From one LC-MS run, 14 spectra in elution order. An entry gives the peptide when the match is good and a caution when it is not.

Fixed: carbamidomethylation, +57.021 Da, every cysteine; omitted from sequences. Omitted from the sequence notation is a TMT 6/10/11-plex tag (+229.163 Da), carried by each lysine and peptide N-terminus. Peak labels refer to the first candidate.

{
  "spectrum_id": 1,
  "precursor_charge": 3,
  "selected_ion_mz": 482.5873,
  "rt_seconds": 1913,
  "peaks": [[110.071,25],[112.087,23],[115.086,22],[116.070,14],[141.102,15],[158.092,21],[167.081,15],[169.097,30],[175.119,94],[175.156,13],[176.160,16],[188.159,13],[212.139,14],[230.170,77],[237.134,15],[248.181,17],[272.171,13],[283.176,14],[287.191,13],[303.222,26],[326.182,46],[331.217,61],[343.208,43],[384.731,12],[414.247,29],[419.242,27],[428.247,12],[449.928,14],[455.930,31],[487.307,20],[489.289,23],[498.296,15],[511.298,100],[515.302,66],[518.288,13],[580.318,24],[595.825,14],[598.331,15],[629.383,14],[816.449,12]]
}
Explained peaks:
112.087	immonium R-NH3
141.102	PA-CO internal
158.092	y1-NH3
169.097	PA internal
175.119	y1
230.170	cleaved tag
303.222	a1
326.182	y3-NH3
331.217	b1
343.208	y3
384.731	b5++
414.247	y4
419.242	b6-H3PO4++
449.928	parent-H3PO4+++
487.307	a3
511.298	y5
515.302	b3
580.318	y6-H3PO4
Possible identities:
1. TPSPRS[Phospho]PAPAR (0.98)
Share of listed intensity explained: 67% | From protein: Zinc finger protein ZFPM1 (ZFPM1, Q8IX07) | Observed mass: 1444.740 Da

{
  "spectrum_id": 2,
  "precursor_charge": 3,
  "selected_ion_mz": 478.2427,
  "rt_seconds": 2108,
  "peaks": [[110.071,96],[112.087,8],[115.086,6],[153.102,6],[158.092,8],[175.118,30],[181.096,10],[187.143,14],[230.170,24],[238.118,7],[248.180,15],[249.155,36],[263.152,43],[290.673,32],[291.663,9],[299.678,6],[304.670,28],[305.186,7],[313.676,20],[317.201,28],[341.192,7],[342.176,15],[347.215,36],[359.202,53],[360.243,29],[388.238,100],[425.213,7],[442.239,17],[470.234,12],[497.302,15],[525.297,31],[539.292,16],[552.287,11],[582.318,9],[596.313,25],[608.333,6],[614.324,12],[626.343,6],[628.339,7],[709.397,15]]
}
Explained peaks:
110.071	immonium H
112.087	immonium R-NH3
158.092	y1-NH3
175.118	y1
230.170	cleaved tag
263.152	b3++
304.670	b4-H2O++
313.676	b4++
317.201	b1
341.192	y3-H2O
342.176	y3-NH3
359.202	y3
360.243	a2
388.238	b2
442.239	y4-H3PO4
497.302	a3
525.297	b3
539.292	y5-H3PO4
596.313	y6-H3PO4
608.333	b4-H2O
626.343	b4
709.397	y7-H3PO4
Possible identities:
1. SAHTLGPT[Phospho]PSR (0.99)
Share of listed intensity explained: 72% | From protein: Treacle protein (TCOF1, Q13428) | Observed mass: 1431.706 Da

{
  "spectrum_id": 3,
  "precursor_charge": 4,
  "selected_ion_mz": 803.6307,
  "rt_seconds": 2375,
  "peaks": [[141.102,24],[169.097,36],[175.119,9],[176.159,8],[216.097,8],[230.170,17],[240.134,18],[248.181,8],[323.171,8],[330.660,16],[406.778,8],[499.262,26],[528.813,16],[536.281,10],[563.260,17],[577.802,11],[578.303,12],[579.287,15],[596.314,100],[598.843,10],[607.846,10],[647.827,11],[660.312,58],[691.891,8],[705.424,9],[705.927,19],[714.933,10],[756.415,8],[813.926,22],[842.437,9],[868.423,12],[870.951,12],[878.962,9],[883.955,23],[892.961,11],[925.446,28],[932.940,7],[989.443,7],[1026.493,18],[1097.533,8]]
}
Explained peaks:
175.119	y1
216.097	TGG internal
230.170	cleaved tag
240.134	PAA internal
323.171	QPP internal
330.660	y6++
406.778	b3-H3PO4++
499.262	y5-CH4SO
528.813	b5-H3PO4++
563.260	y5
577.802	b5++
578.303	b5++ iso1
596.314	y6-CH4SO
607.846	b7-H3PO4++
647.827	b7-H2O++
660.312	y6
691.891	b9-H3PO4++
756.415	b10-H3PO4++
813.926	b11-H3PO4++
842.437	b12-H3PO4++
868.423	y9-CH4SO
892.961	b13-H3PO4++
925.446	y10-CH4SO
932.940	b13-H2O++
989.443	y10
1026.493	y11-CH4SO
1097.533	y12-CH4SO
Possible identities:
1. RKS[Phospho]EDGTPAEDGTPAATGGSQPPSM[Oxidation]GR (0.90)
Share of listed intensity explained: 71% | From protein: Myb-binding protein 1A (MYBBP1A, Q9BQG0) | Observed mass: 3210.494 Da

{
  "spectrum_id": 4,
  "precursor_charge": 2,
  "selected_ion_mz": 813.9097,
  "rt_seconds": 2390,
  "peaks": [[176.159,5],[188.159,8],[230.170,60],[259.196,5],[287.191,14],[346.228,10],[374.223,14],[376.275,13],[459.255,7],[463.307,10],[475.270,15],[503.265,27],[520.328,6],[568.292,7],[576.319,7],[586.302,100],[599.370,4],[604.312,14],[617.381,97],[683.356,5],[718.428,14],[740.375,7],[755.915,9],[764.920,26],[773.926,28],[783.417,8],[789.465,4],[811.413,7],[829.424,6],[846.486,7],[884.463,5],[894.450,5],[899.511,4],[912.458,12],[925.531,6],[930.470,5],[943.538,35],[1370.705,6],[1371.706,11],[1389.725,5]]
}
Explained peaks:
230.170	cleaved tag
259.196	a1
287.191	b1
346.228	a2
374.223	b2
376.275	y1
463.307	y2
475.270	a3
503.265	b3
520.328	y3
586.302	b4-H3PO4
599.370	y4-H2O
617.381	y4
683.356	b5-H3PO4
718.428	y5
740.375	b6-H3PO4
764.920	parent-H3PO4++
789.465	y6
811.413	b7-H3PO4
846.486	y7
912.458	b8-H3PO4
925.531	y8-H2O
943.538	y8
Possible identities:
1. GSET[Phospho]PGATPGSK (0.99)
Share of listed intensity explained: 78% | From protein: Splicing factor 3B subunit 1 (SF3B1, O75533) | Observed mass: 1625.805 Da

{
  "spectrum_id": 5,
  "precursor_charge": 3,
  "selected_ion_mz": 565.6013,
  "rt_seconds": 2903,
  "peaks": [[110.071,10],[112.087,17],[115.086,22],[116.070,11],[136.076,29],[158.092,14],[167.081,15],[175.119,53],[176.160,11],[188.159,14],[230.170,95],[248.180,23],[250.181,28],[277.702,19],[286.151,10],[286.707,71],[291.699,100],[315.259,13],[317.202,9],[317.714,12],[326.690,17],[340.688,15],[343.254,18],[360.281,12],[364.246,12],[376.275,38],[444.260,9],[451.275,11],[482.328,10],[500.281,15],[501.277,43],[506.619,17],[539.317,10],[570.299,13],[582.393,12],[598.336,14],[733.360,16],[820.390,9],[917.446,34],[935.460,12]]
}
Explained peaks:
112.087	immonium R-NH3
136.076	immonium Y
158.092	y1-NH3
175.119	y1
230.170	cleaved tag
250.181	b2++
286.151	y2-NH3
291.699	b3-H3PO4++
315.259	a1
340.688	b3++
343.254	b1
482.328	b2-NH3
501.277	y4
570.299	y5-H3PO4
582.393	b3-H3PO4
733.360	y6-H3PO4
820.390	y7-H3PO4
917.446	y8-H3PO4
Possible identities:
1. IRT[Phospho]PSYS[Phospho]PTQR (0.99)
Share of listed intensity explained: 58% | From protein: Histone-lysine N-methyltransferase 2A (KMT2A, Q03164) | Observed mass: 1693.782 Da

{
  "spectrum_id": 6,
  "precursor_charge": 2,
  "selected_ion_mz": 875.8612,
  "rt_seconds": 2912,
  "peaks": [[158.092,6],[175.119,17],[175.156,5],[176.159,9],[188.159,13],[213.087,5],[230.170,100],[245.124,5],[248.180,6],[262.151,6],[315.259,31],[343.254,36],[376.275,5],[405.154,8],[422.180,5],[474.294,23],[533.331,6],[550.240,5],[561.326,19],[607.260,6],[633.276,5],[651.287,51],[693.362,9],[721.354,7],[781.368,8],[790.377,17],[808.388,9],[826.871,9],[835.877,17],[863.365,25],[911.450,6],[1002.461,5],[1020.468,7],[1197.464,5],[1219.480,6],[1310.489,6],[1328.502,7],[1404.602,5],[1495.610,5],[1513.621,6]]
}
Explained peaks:
158.092	y1-NH3
175.119	y1
213.087	PD internal
230.170	cleaved tag
245.124	y2-NH3
262.151	y2
315.259	a1
343.254	b1
405.154	y3-NH3
422.180	y3
474.294	b2
533.331	a3
550.240	y4
561.326	b3
633.276	y5-H2O
651.287	y5
693.362	a4
721.354	b4
790.377	b5-H3PO4
826.871	parent-H3PO4++
863.365	y7
1002.461	b7-H3PO4
1310.489	y11-H3PO4
Possible identities:
1. IMSCS[Phospho]PDTQCSR (0.98)
Share of listed intensity explained: 76% | From protein: (E3-independent) E2 ubiquitin-conjugating enzyme (UBE2O, Q9C0C9) | Observed mass: 1749.708 Da

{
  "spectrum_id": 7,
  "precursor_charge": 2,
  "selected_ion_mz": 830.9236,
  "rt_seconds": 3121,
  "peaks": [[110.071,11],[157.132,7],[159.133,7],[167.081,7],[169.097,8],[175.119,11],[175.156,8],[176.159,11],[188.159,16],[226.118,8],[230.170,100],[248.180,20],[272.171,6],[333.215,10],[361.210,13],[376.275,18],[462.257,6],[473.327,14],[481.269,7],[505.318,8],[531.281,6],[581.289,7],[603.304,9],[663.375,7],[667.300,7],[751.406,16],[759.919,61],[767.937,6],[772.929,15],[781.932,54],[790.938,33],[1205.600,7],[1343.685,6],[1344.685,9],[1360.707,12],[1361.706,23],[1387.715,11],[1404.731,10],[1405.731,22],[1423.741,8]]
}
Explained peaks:
230.170	cleaved tag
333.215	a1
361.210	b1
376.275	y1
462.257	b2
505.318	y2
531.281	b3-H3PO4
781.932	parent-H3PO4++
Possible identities:
1. MTS[Phospho]IEREEK (0.95)
Share of listed intensity explained: 34% | From protein: Nucleosome-remodeling factor subunit BPTF (BPTF, Q12830) | Observed mass: 1659.833 Da

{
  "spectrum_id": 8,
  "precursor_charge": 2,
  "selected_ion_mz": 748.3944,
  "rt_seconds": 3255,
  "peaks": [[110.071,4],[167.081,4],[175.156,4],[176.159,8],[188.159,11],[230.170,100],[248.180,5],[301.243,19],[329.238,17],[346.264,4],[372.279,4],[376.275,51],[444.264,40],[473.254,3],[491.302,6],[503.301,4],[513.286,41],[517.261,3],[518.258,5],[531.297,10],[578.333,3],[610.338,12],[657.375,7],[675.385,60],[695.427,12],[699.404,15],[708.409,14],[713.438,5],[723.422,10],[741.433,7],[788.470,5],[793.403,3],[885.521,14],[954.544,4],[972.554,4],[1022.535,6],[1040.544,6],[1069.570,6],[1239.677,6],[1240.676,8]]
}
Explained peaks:
230.170	cleaved tag
301.243	a1
329.238	b1
376.275	y1
444.264	b2
491.302	y2
513.286	b3-H3PO4
578.333	y3
610.338	b4-H3PO4
657.375	y4-H2O
675.385	y4
699.404	parent-H3PO4++
723.422	b5-H3PO4
788.470	y5
885.521	y6
954.544	y7-H3PO4
1022.535	b8-H3PO4
1069.570	y8-H3PO4
Possible identities:
1. VDS[Phospho]PLPSDK (0.99)
Share of listed intensity explained: 76% | From protein: Transmembrane protein 115 (TMEM115, Q12893) | Observed mass: 1494.774 Da

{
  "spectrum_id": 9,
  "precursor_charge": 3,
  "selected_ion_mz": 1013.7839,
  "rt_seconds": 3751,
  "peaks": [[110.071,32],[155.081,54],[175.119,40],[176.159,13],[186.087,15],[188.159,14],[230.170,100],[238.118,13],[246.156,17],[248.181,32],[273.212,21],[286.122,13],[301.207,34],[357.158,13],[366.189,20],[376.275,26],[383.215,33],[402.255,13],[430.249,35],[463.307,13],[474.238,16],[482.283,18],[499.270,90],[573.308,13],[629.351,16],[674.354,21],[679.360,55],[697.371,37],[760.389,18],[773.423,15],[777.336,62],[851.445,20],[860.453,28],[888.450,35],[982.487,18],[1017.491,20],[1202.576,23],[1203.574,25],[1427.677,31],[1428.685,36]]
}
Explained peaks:
110.071	immonium H
155.081	PG internal
175.119	y1
186.087	QG internal
230.170	cleaved tag
246.156	y2
273.212	a1
286.122	PGM internal
301.207	b1
357.158	PGMA internal
366.189	y3-NH3
383.215	y3
402.255	a2
430.249	b2
482.283	y4
499.270	b3-H3PO4
629.351	y5
697.371	b5-H3PO4
760.389	y6
777.336	b5-H2O
851.445	b7-H3PO4
888.450	y8
982.487	b8-H3PO4
1017.491	y9
1202.576	y11
1203.574	y11 iso1
1427.677	y14
1428.685	y14 iso1
Possible identities:
1. AES[Phospho]PTPGMAQGM[Oxidation]EPGAGQEGAMFVHAR (0.98)
Share of listed intensity explained: 77% | From protein: Vacuolar fusion protein MON1 homolog A (MON1A, Q86VX9) | Observed mass: 3038.330 Da

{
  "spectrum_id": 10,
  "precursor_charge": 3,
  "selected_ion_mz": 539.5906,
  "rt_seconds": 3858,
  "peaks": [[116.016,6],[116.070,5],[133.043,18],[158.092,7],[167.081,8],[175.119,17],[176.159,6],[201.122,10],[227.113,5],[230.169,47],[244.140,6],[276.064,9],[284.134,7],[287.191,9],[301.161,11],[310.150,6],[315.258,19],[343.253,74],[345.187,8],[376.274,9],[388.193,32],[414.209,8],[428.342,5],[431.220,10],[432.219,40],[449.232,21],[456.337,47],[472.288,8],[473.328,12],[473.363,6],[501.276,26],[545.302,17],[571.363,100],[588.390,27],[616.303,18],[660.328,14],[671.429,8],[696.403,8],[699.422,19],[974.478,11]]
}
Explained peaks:
133.043	immonium C(cam)
158.092	y1-NH3
175.119	y1
201.122	LS internal
230.169	cleaved tag
244.140	y2-H3PO4
276.064	CD internal
315.258	a1
343.253	b1
345.187	y3-H3PO4
428.342	a2
432.219	y4-H3PO4
456.337	b2
545.302	y5-H3PO4
571.363	b3
660.328	y6-H3PO4
671.429	a4
699.422	b4
974.478	b6
Possible identities:
1. LLDQCDLSTS[Phospho]R (0.90)
2. LLDQCDLST[Phospho]SR (0.05)
Share of listed intensity explained: 66% | From protein: BTB/POZ domain-containing protein KCTD3 (KCTD3, Q9Y597) | Observed mass: 1615.750 Da

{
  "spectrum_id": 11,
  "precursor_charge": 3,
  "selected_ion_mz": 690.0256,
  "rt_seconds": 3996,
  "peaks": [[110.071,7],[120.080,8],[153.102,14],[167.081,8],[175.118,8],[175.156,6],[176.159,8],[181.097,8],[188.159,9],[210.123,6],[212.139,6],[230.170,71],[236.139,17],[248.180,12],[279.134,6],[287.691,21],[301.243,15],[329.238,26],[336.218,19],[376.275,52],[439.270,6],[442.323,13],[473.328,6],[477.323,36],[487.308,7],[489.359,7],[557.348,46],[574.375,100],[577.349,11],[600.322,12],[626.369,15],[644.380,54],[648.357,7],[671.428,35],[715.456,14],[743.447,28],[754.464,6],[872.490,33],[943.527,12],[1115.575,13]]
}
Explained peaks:
230.170	cleaved tag
287.691	y3++
301.243	a1
329.238	b1
336.218	y4++
376.275	y1
442.323	b2
477.323	y2
557.348	b3
574.375	y3
626.369	b4-H2O
644.380	b4
671.428	y4
715.456	a5
743.447	b5
754.464	y5-H3PO4
872.490	b6
943.527	b7
1115.575	b9
Possible identities:
1. VLDSVEAGDTT[Phospho]PPTK (0.90)
2. VLDSVEAGDT[Phospho]TPPTK (0.05)
Share of listed intensity explained: 77% | From protein: Phosphatase and actin regulator 4 (PHACTR4, Q8IZ21) | Observed mass: 2067.055 Da

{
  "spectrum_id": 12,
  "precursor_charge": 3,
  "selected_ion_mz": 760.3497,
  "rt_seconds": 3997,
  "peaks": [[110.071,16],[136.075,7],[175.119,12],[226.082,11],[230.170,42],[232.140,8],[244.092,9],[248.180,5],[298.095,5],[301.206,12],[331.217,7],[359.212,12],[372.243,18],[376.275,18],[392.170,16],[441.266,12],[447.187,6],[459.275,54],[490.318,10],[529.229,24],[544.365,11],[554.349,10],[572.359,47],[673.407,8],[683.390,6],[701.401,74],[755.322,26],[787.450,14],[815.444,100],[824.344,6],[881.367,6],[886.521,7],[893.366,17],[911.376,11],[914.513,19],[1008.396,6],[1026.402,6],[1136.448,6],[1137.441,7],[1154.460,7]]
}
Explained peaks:
110.071	immonium H
175.119	y1
226.082	EN-H2O internal
230.170	cleaved tag
232.140	y2
244.092	EN internal
298.095	HC internal
301.206	b1
372.243	b2
392.170	y3
441.266	b3-H2O
459.275	b3
529.229	y4
544.365	a4
554.349	b4-H2O
572.359	b4
673.407	a5
683.390	b5-H2O
701.401	b5
755.322	y6
787.450	a6
815.444	b6
824.344	y7-H3PO4
886.521	a7
911.376	y8-H3PO4
914.513	b7
1026.402	y9-H3PO4
1154.460	y10-H3PO4
Possible identities:
1. AASIENVLQDSS[Phospho]PEHCGR (0.95)
2. AASIENVLQDS[Phospho]SPEHCGR (0.05)
Share of listed intensity explained: 85% | From protein: E3 ubiquitin-protein ligase MGRN1 (MGRN1, O60291) | Observed mass: 2278.027 Da

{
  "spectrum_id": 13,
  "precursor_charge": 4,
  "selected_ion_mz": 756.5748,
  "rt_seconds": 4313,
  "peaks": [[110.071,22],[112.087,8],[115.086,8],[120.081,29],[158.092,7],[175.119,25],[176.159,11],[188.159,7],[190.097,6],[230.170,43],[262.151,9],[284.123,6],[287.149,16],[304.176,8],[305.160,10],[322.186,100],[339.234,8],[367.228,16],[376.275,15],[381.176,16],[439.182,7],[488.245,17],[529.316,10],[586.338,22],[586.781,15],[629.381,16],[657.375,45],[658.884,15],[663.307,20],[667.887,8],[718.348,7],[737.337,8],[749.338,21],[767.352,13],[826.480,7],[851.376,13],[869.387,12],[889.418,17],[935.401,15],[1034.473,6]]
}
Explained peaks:
110.071	immonium H
112.087	immonium R-NH3
120.081	immonium F
158.092	y1-NH3
175.119	y1
230.170	cleaved tag
304.176	y2-H2O
305.160	y2-NH3
322.186	y2
339.234	a1
367.228	b1
439.182	PPED internal
586.781	y9-H3PO4++
663.307	y5
767.352	b5-H3PO4
869.387	y7-H3PO4
Possible identities:
1. HS[Phospho]SEDFRFPPEDFRHS[Phospho]PEDFR (0.45)
2. HSS[Phospho]EDFRFPPEDFRHS[Phospho]PEDFR (0.45)
From protein: RNA-binding protein 12B (RBM12B, Q8IXT5) | Observed mass: 3022.270 Da

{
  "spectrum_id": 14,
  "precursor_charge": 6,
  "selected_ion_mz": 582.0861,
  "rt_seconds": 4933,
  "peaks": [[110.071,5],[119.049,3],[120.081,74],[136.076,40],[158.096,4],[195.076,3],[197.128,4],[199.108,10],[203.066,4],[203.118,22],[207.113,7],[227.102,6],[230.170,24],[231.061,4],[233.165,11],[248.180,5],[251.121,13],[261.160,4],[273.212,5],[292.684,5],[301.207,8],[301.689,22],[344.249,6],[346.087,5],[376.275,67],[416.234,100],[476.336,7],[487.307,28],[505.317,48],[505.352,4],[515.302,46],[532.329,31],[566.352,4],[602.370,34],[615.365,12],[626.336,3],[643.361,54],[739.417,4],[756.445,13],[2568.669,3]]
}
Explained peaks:
110.071	immonium H
120.081	immonium F
136.076	immonium Y
199.108	PE-CO internal
203.066	DD-CO internal
227.102	PE internal
230.170	cleaved tag
231.061	DD internal
233.165	LF-CO internal
261.160	LF internal
273.212	a1
292.684	y3-H2O++
301.207	b1
301.689	y3++
346.087	DDD internal
376.275	y1
416.234	b2
487.307	a3
505.317	y2
515.302	b3
602.370	y3
615.365	a4
626.336	b4-NH3
643.361	b4
739.417	b5-NH3
756.445	b5
Possible identities:
1. ADVQLFMDDDS[Phospho]YSHHS[Phospho]GLEYADPEK (0.10)
2. ADVQLFMDDDSYSHHS[Phospho]GLEY[Phospho]ADPEK (0.10)
3. ADVQLFMDDDSYS[Phospho]HHS[Phospho]GLEYADPEK (0.10)
4. ADVQLFMDDDS[Phospho]YSHHSGLEY[Phospho]ADPEK (0.10)
Observed mass: 3486.473 Da

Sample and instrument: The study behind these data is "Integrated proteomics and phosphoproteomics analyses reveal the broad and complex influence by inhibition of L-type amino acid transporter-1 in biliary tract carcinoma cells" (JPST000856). Taxon: Homo sapiens. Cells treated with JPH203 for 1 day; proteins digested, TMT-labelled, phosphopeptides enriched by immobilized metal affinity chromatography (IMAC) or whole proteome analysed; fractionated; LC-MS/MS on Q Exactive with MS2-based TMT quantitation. Sample details: strain: KKU-213; material: biliary tract cancer cells; extract: IMAC phosphopeptide enrichment. The digestion used trypsin. The measurements were made on Q Exactive.